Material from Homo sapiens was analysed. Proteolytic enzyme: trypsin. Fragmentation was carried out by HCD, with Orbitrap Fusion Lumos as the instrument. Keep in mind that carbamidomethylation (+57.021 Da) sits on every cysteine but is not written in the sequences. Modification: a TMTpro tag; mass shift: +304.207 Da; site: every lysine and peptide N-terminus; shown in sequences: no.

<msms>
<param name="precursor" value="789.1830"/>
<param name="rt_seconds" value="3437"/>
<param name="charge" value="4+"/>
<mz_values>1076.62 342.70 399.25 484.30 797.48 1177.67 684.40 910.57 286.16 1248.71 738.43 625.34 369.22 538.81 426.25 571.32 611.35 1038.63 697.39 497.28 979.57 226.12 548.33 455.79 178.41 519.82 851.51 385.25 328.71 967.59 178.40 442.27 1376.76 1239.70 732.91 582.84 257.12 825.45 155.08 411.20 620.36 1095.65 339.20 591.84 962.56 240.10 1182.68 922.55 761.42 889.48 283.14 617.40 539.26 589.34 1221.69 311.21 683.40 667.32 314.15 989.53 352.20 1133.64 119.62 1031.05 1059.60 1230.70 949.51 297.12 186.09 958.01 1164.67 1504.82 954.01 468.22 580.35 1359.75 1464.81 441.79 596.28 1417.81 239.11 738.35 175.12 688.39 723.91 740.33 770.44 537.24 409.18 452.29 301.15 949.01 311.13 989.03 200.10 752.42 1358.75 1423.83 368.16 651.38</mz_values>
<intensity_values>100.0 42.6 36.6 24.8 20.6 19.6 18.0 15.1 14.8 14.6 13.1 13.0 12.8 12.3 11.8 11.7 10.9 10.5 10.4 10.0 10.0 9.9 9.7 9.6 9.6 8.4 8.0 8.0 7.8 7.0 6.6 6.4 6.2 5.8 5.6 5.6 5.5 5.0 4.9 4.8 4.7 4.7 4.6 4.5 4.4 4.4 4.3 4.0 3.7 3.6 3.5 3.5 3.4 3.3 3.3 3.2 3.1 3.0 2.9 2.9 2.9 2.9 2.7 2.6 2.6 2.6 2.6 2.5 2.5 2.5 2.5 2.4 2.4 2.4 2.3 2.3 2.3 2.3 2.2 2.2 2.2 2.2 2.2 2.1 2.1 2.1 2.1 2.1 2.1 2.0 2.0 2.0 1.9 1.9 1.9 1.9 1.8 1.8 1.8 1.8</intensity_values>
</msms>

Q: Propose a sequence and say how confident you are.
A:
* HELLLGAGSGPGAGQQQATPGALLQAGPPR | 99%

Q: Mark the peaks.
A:
155.08 → GP internal
175.12 → y1
186.09 → GQ internal
200.10 → QA internal
226.12 → PGA internal
257.12 → QQ internal
283.14 → GPGA internal
286.16 → b2++
301.15 → QAT internal
314.15 → GQQ internal
339.20 → PGAL internal
342.70 → b3++
352.20 → y3-NH3
369.22 → y3
399.25 → b4++
411.20 → PGAGQ internal
426.25 → y4
442.27 → b1
452.29 → PGALL internal
455.79 → b5++
484.30 → b6++
497.28 → y5
519.82 → b7++
538.81 → y11++
539.26 → PGAGQQ internal
548.33 → b8++
571.32 → b2
580.35 → PGALLQ internal
582.84 → b9-H2O++
589.34 → y12++
591.84 → b9++
611.35 → b10-H2O++
620.36 → b10++
625.34 → y6
684.40 → b3
688.39 → b12-H2O++
697.39 → b12++
723.91 → b13-H2O++
732.91 → b13++
738.43 → y7
761.42 → b14++
797.48 → b4
825.45 → b15++
851.51 → y8
889.48 → b16++
910.57 → b5
922.55 → y9
949.01 → y20-H2O++
949.51 → y20-NH3++
958.01 → y20++
967.59 → b6
979.57 → y10
989.03 → b18++
989.53 → b18++ 13C
1031.05 → b19-NH3++
1038.63 → b7
1059.60 → y11-NH3
1076.62 → y11
1095.65 → b8
1164.67 → b9-H2O
1177.67 → y12
1182.68 → b9
1221.69 → b10-H2O
1230.70 → y13-H2O
1239.70 → b10
1248.71 → y13
1358.75 → y14-H2O
1359.75 → y14-NH3
1376.76 → y14
1464.81 → b13
1504.82 → y15

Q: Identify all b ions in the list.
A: b1, b2, b3, b4, b5, b6, b7, b8, b9, b10, b12, b13, b14, b15, b16 and b18.

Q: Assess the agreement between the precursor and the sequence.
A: We calculate m/z 789.1827, so the error is +0.4 ppm.

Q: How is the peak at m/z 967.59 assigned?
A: The peak at m/z 967.59 comes from b6, that is, the first 6 residues (HELLLG), charge 1+.

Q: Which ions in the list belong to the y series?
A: y1, y3, y4, y5, y6, y7, y8, y9, y10, y11, y12, y13, y14, y15 and y20.